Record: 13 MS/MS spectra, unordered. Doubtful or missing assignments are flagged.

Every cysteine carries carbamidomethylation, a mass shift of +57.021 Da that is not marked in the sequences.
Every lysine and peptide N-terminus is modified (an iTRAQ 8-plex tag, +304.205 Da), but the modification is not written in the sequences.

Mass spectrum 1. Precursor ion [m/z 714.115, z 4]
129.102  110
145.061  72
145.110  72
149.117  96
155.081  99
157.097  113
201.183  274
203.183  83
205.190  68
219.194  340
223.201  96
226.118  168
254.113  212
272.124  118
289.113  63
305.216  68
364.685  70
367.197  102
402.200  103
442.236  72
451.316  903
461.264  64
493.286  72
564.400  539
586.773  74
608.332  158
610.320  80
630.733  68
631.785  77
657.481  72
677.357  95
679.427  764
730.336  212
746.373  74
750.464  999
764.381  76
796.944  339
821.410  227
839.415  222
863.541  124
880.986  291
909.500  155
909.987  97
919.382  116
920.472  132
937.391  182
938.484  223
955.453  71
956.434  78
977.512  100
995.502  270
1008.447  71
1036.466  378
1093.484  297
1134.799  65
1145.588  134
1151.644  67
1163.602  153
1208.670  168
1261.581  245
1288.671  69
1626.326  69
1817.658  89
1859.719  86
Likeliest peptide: SS[Phospho]FSSGVGPAPSSIGSSNIADLK 0.45; S[Phospho]SFSSGVGPAPSSIGSSNIADLK 0.30; SSFS[Phospho]SGVGPAPSSIGSSNIADLK 0.20
Positional isomers that this scan does not fully resolve.
Precursor neutral mass: 2852.431 Da
Annotation for the first candidate: [(451.316, "y1"), (564.400, "y2"), (679.427, "y3"), (750.464, "y4"), (863.541, "y5"), (1151.644, "y8"), (1208.670, "y9"), (796.944, "y13++"), (880.986, "y15++"), (909.500, "y16++"), (937.391, "b6"), (1036.466, "b7"), (1093.484, "b8"), (1261.581, "b10"), (461.264, "b2-H3PO4"), (608.332, "b3-H3PO4"), (839.415, "b6-H3PO4"), (919.382, "b6-H2O"), (938.484, "b7-H3PO4"), (995.502, "b8-H3PO4"), (1163.602, "b10-H3PO4"), (129.102, "internal-GV-CO"), (145.061, "internal-SG"), (155.081, "internal-GP"), (157.097, "internal-GV"), (226.118, "internal-GPA"), (254.113, "internal-PSS-H2O"), (272.124, "internal-PSS"), (289.113, "internal-SSN"), (402.200, "internal-SSNI"), (305.216, "cleaved tag"), (909.987, "y16++ iso1")]

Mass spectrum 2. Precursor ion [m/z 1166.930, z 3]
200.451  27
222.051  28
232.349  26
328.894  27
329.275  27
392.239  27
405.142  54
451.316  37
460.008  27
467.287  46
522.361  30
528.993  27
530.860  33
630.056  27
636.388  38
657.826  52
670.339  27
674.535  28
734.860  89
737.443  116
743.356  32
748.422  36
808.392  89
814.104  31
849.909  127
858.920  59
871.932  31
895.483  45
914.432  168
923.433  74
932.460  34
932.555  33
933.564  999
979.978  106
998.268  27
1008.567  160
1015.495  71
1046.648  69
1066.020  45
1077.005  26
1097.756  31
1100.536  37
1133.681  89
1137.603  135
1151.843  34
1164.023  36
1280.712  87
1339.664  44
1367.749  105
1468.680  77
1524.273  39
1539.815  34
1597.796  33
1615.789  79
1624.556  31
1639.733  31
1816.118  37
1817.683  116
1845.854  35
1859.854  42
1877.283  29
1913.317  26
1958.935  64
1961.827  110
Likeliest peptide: SAGIDFIESDEFTELATSM[Oxidation]SIPVTNAK selected as M+1 0.99
Matched intensity: 54%; Precursor neutral mass: 3497.768 Da (M+1 peak); Stretches of unproven order: A2-D5, S9-D10, T13-E14, A16-T17, P22-V23
Annotation: [(451.316, "y1"), (522.361, "y2"), (636.388, "y3"), (737.443, "y4"), (933.564, "y6"), (467.287, "y6++"), (1046.648, "y7"), (1133.681, "y8"), (1280.712, "y9"), (1367.749, "y10"), (1539.815, "y12"), (392.239, "b1"), (748.422, "b5"), (895.483, "b6"), (1008.567, "b7"), (1137.603, "b8"), (1339.664, "b10"), (1468.680, "b11"), (1615.789, "b12"), (1845.854, "b14"), (1958.935, "b15"), (1597.796, "b12-H2O")]

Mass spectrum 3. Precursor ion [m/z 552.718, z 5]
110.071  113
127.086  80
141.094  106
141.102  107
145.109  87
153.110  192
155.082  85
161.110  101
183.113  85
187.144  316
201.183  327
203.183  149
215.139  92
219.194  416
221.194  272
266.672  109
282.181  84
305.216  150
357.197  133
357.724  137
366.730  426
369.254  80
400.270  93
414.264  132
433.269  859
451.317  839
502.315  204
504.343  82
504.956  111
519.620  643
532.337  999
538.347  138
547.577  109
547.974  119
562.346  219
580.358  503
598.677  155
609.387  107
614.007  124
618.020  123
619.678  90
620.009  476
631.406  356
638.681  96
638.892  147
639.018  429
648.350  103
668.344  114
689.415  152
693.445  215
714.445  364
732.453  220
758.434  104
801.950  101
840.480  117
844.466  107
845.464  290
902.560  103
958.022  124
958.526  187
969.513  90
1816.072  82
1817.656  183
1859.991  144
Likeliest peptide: QVVTLGPASSNKEM[Oxidation]IEK 0.99
Matched intensity: 54%; Precursor neutral mass: 2758.554 Da; Stretches of unproven order: P7-A8, N11-K12
Annotation: [(451.317, "y1"), (580.358, "y2"), (693.445, "y3"), (840.480, "y4"), (969.513, "y5"), (758.434, "y7++"), (801.950, "y8++"), (845.464, "y9++"), (620.009, "y11+++"), (958.022, "y12++"), (639.018, "y12+++"), (433.269, "b1"), (532.337, "b2"), (631.406, "b3"), (732.453, "b4"), (902.560, "b6"), (562.346, "y2-H2O"), (714.445, "b4-H2O"), (504.343, "a2"), (127.086, "internal-GP-CO"), (155.082, "internal-GP"), (187.144, "internal-TL-CO"), (215.139, "internal-TL"), (305.216, "cleaved tag"), (958.526, "y12++ iso1")]

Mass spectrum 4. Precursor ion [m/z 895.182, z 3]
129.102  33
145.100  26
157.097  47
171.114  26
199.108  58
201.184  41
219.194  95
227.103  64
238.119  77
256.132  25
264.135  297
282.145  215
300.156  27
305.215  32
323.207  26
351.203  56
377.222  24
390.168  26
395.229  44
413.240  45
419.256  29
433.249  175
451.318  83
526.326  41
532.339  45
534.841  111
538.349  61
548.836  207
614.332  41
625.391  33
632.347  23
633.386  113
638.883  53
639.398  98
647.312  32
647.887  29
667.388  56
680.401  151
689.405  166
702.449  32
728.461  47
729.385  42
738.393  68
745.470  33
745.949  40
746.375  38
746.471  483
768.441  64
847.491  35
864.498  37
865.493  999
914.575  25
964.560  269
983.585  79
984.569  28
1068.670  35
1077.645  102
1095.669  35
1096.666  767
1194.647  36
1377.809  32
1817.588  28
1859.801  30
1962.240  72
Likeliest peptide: NLTLPAS[Phospho]LPTTLIVPETSK 0.99
Matched intensity: 64%; Precursor neutral mass: 2682.524 Da; Stretches of unproven order: P5-L8, P9-L12
Annotation: [(451.318, "y1"), (538.349, "y2"), (639.398, "y3"), (768.441, "y4"), (865.493, "y5"), (433.249, "y5++"), (964.560, "y6"), (1077.645, "y7"), (419.256, "b1"), (532.339, "b2"), (633.386, "b3"), (746.471, "b4"), (1194.647, "b8"), (847.491, "y5-H2O"), (728.461, "b4-H2O"), (983.585, "b7-H3PO4"), (1096.666, "b8-H3PO4"), (171.114, "internal-PT-CO"), (199.108, "internal-PT"), (227.103, "internal-PE"), (282.145, "internal-PTT-H2O"), (300.156, "internal-PTT"), (413.240, "internal-LPTT"), (526.326, "internal-PTTLI"), (625.391, "internal-PTTLIV"), (305.215, "cleaved tag")]

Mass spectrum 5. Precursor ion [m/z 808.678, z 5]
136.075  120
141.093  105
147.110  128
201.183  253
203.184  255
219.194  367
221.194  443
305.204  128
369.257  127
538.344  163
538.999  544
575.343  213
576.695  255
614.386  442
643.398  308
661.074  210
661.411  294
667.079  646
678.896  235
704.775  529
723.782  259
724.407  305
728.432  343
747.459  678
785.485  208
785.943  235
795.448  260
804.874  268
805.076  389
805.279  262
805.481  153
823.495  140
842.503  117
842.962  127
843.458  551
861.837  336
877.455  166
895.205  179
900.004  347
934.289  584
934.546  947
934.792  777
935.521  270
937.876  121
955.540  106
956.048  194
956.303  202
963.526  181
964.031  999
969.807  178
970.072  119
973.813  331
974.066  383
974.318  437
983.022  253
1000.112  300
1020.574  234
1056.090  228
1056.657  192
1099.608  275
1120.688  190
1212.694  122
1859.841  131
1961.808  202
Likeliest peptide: KTSAAKDILSAIGALDDVEKAGESK selected as M+1 0.99
Matched intensity: 58%; Precursor neutral mass: 4038.354 Da (M+1 peak); Stretches of unproven order: T2-D7, G22-E23, S24-K25
Annotation: [(538.344, "y2"), (724.407, "y4"), (795.448, "y5"), (614.386, "y6++"), (678.896, "y7++"), (728.432, "y8++"), (785.943, "y9++"), (843.458, "y10++"), (900.004, "y11++"), (935.521, "y12++"), (964.031, "y13++"), (1020.574, "y14++"), (1056.090, "y15++"), (1099.608, "y16++"), (1212.694, "y18++"), (369.257, "b1++"), (538.999, "b7+++"), (576.695, "b8+++"), (643.398, "b10+++"), (1000.112, "b11++"), (667.079, "b11+++"), (1056.657, "b12++"), (704.775, "b12+++"), (723.782, "b13+++"), (1120.688, "b14++"), (747.459, "b14+++"), (823.495, "b16+++"), (861.837, "b17+++"), (937.876, "b19+++"), (804.874, "prec-H2O^5"), (805.076, "prec-NH3^5"), (661.411, "internal-KDI"), (805.279, "prec-NH3^5 iso1"), (805.481, "prec-NH3^5 iso2")]

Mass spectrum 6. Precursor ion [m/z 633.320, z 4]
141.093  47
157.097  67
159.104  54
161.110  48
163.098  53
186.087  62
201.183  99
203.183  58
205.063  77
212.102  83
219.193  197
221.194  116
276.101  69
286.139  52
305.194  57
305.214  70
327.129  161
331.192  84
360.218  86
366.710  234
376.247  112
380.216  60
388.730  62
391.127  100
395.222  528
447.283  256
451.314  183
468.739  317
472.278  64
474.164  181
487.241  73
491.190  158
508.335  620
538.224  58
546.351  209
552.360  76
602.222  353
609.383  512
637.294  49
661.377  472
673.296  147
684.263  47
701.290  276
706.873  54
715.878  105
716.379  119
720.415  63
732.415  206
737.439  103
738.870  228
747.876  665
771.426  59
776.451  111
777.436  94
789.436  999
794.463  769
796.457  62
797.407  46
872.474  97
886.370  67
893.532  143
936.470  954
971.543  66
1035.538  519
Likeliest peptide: AAVDAGM[Oxidation]VPNDM[Oxidation]QVGQTGK selected as M+1 0.55; AAVDAGM[Oxidation]VPN[Deamidated]DM[Oxidation]QVGQTGK 0.30; AAVDAGM[Oxidation]VP[Oxidation]NDMQVGQTGK selected as M+1 0.10; AAVDAGM[Oxidation]VPNDM[Oxidation]Q[Deamidated]VGQTGK 0.05
Precursor neutral mass: 2529.251 Da (M+1 peak)
Annotation for the first candidate: [(451.314, "y1"), (508.335, "y2"), (609.383, "y3"), (305.194, "y3++"), (737.439, "y4"), (794.463, "y5"), (893.532, "y6"), (747.876, "y11++"), (797.407, "y12++"), (376.247, "b1"), (447.283, "b2"), (546.351, "b3"), (661.377, "b4"), (732.415, "b5"), (789.436, "b6"), (936.470, "b7"), (1035.538, "b8"), (720.415, "y4-NH3"), (360.218, "y4-H2O++"), (776.451, "y5-H2O"), (777.436, "y5-NH3"), (388.730, "y5-H2O++"), (715.878, "y11-CH4SO++"), (738.870, "y11-H2O++"), (771.426, "b6-H2O"), (872.474, "b7-CH4SO"), (971.543, "b8-CH4SO"), (157.097, "internal-VG"), (186.087, "internal-GQ"), (205.063, "internal-GM[Oxidation]"), (212.102, "internal-PN"), (276.101, "internal-M[Oxidation]Q"), (286.139, "internal-AVD"), (327.129, "internal-PND"), (391.127, "internal-DM[Oxidation]Q"), (474.164, "internal-PNDM[Oxidation]"), (602.222, "internal-PNDM[Oxidation]Q"), (701.290, "internal-PNDM[Oxidation]QV"), (305.214, "cleaved tag"), (716.379, "y11-CH4SO++ iso1")]

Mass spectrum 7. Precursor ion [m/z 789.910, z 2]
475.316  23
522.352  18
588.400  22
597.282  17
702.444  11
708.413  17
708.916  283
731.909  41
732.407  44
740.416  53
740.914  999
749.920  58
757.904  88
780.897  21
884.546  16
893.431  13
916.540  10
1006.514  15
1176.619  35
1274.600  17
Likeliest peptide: no peptide assigned
Precursor neutral mass: 1577.805 Da

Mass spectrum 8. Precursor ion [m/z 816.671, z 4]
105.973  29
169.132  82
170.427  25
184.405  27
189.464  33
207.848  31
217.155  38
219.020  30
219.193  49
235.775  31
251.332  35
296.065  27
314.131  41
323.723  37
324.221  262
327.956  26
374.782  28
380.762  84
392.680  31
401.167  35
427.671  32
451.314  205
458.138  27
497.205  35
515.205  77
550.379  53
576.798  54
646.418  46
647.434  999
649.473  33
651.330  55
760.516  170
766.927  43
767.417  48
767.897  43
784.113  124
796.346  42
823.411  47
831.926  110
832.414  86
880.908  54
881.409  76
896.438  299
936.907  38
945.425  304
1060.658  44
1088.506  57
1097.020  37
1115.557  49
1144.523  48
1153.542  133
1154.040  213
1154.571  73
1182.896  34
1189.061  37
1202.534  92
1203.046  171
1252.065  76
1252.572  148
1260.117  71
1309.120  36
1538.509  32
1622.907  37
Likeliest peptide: none found
Precursor neutral mass: 3262.655 Da

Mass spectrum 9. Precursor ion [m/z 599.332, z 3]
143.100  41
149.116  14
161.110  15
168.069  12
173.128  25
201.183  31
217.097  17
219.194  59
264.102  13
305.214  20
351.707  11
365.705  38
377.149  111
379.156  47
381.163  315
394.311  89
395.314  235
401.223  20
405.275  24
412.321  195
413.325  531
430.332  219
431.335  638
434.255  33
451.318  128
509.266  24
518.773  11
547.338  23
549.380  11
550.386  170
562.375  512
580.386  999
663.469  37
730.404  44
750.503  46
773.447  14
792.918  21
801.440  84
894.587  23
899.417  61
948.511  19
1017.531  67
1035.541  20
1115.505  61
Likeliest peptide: unidentified
Precursor neutral mass: 1794.974 Da

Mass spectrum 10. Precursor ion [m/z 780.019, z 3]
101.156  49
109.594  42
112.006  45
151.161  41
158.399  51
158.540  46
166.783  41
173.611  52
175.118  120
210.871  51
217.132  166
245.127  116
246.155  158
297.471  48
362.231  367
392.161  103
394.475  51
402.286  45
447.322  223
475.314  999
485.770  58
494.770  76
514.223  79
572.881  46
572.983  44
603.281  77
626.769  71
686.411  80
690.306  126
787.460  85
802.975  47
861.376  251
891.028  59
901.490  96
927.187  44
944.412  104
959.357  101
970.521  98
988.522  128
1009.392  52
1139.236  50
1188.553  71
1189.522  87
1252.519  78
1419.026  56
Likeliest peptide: GIPGGTNSPFM[Oxidation]GNSSSNS[Phospho]AR 0.50; GIPGGTNSPFM[Oxidation]GNSSS[Phospho]NSAR 0.25; GIPGGTNSPFM[Oxidation]GNSS[Phospho]SNSAR 0.20
Positional isomers that this scan does not fully resolve.
Precursor neutral mass: 2337.035 Da
Annotation for the first candidate: [(175.118, "y1"), (246.155, "y2"), (959.357, "y9"), (362.231, "b1"), (475.314, "b2"), (686.411, "b5"), (787.460, "b6"), (901.490, "b7"), (988.522, "b8"), (603.281, "y6-H3PO4"), (690.306, "y7-H3PO4"), (861.376, "y9-H3PO4"), (1252.519, "y12-H3PO4"), (626.769, "y12-H3PO4++"), (970.521, "b8-H2O"), (447.322, "a2"), (217.132, "internal-PF-CO"), (245.127, "internal-PF"), (392.161, "internal-PFM[Oxidation]"), (514.223, "internal-PGGTNS")]

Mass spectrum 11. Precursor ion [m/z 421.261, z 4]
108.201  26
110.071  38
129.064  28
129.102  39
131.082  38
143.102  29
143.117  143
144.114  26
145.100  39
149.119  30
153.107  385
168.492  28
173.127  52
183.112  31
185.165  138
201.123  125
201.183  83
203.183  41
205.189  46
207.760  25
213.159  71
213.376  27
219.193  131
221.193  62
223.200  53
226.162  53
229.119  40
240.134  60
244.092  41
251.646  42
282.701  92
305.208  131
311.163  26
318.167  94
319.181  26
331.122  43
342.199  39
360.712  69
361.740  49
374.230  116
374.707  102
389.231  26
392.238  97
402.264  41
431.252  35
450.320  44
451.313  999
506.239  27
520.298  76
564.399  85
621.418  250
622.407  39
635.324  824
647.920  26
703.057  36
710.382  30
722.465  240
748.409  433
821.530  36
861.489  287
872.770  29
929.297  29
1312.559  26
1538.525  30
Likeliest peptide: SQDILVTGIK 0.99
Matched intensity: 65%; Precursor neutral mass: 1681.015 Da; Stretches of unproven order: none
Annotation: [(451.313, "y1"), (226.162, "y1++"), (564.399, "y2"), (282.701, "y2++"), (621.418, "y3"), (722.465, "y4"), (361.740, "y4++"), (821.530, "y5"), (392.238, "b1"), (520.298, "b2"), (635.324, "b3"), (748.409, "b4"), (861.489, "b5"), (402.264, "y5-H2O++"), (173.127, "internal-VT-CO"), (183.112, "internal-VT-H2O"), (185.165, "internal-LV-CO"), (201.123, "internal-VT"), (213.159, "internal-LV"), (229.119, "internal-DI"), (244.092, "internal-QD"), (342.199, "internal-DIL"), (305.208, "cleaved tag")]

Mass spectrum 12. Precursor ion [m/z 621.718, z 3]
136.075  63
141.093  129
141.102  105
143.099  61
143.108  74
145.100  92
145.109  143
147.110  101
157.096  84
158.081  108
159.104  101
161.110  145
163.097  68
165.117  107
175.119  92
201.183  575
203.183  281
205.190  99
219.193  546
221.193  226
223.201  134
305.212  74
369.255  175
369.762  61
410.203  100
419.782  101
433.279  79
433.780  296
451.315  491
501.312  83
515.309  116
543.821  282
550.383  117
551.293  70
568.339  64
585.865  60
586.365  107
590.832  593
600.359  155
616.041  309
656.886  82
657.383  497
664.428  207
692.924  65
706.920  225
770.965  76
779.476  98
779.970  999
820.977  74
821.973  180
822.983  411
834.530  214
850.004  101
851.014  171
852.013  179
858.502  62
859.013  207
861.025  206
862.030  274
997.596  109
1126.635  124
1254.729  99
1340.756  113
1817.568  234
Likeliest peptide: KEYGLNVK 0.99
Matched intensity: 30%; Precursor neutral mass: 1862.132 Da; Stretches of unproven order: none
Annotation: [(451.315, "y1"), (550.383, "y2"), (664.428, "y3"), (834.530, "y5"), (997.596, "y6"), (1126.635, "y7"), (369.255, "b1++"), (433.780, "b2++"), (515.309, "b3++"), (543.821, "b4++"), (600.359, "b5++"), (657.383, "b6++"), (706.920, "b7++"), (616.041, "prec-NH3+++"), (136.075, "imm(Y)"), (305.212, "cleaved tag"), (369.762, "b1++ iso1")]

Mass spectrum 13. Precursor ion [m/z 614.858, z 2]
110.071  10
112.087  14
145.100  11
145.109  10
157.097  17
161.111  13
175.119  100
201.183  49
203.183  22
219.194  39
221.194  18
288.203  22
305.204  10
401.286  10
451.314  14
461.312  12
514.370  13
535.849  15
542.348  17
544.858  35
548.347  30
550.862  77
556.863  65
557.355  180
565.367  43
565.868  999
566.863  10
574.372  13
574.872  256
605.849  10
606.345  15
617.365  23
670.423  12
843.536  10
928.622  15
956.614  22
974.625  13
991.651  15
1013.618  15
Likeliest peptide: RSS[Phospho]LLLR 0.90; RS[Phospho]SLLLR 0.10
Positional isomers that this scan does not fully resolve.
Matched intensity: 57%; Precursor neutral mass: 1227.701 Da; Stretches of unproven order: none
Annotation for the first candidate: [(175.119, "y1"), (288.203, "y2"), (401.286, "y3"), (514.370, "y4"), (461.312, "b1"), (548.347, "b2"), (670.423, "y6-H3PO4"), (617.365, "b3-H3PO4"), (843.536, "b5-H3PO4"), (956.614, "b6-H3PO4"), (565.868, "prec-H3PO4++"), (605.849, "prec-H2O++"), (606.345, "prec-NH3++"), (112.087, "imm(R-NH3)")]

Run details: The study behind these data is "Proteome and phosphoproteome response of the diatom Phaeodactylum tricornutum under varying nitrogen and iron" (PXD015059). This sample is of Phaeodactylum tricornutum origin. The measurements were made on LTQ Orbitrap Velos.